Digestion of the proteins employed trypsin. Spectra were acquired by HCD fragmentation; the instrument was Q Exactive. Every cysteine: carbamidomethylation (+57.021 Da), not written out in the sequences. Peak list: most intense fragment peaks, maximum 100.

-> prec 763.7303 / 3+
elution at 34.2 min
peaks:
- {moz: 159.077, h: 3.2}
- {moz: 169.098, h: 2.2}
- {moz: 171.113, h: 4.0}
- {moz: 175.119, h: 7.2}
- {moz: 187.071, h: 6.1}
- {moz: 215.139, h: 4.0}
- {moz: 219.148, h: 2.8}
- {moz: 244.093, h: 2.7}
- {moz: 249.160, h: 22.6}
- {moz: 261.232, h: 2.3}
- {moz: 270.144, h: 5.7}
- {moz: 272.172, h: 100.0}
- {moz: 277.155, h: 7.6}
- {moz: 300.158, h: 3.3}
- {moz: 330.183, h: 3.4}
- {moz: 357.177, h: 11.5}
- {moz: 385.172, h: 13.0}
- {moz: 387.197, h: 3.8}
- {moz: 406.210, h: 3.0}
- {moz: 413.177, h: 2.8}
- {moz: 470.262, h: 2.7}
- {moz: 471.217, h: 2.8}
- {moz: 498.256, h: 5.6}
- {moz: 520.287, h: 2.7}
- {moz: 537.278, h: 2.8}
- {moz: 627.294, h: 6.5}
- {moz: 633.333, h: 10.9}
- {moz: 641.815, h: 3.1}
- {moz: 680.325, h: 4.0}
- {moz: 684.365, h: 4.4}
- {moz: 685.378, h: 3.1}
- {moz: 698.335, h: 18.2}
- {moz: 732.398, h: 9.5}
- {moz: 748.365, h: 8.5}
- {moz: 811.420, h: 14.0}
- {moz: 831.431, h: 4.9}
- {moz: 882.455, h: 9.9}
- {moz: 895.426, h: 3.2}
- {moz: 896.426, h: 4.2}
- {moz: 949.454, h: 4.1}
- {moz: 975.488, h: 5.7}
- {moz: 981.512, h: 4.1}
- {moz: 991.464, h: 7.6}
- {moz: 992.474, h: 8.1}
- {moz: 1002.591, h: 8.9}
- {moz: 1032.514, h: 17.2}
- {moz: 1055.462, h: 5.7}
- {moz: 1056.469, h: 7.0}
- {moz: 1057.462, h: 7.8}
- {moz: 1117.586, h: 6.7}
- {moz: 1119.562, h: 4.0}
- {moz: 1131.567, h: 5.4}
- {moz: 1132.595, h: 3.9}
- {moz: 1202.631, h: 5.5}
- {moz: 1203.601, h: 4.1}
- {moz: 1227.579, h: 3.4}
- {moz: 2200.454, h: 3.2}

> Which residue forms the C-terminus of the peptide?
That is arginine (R).

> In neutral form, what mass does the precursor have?
In daltons, 2288.169, from (m/z − 1.00728) × 3.

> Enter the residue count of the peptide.
A total of 21 residues.

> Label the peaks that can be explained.
175.119 [y1], 272.172 [y2], 387.197 [y3], 633.333 [y5], 732.398 [y6], 975.488 [y8], 1032.514 [y9], 1131.567 [y10], 1202.631 [y11], 277.155 [b2], 249.160 [a2], 169.098 [int. PA], 171.113 [int. AV], 244.093 [int. NE], 270.144 [int. PAT], 385.172 [int. PATD], 498.256 [int. PATDI], 627.294 [int. PATDIE]

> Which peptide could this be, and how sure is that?
YIPATDIEAIAVGNEVFVDPR (0.99)
Probably co-isolated: DALGICFPDLTM[+15.9949]R/2 at m/z 762.86, with 187.071 [b2], 300.158 [b3], 357.177 [b4], 470.262 [b5], 748.365 [y6], 1055.462 [y8]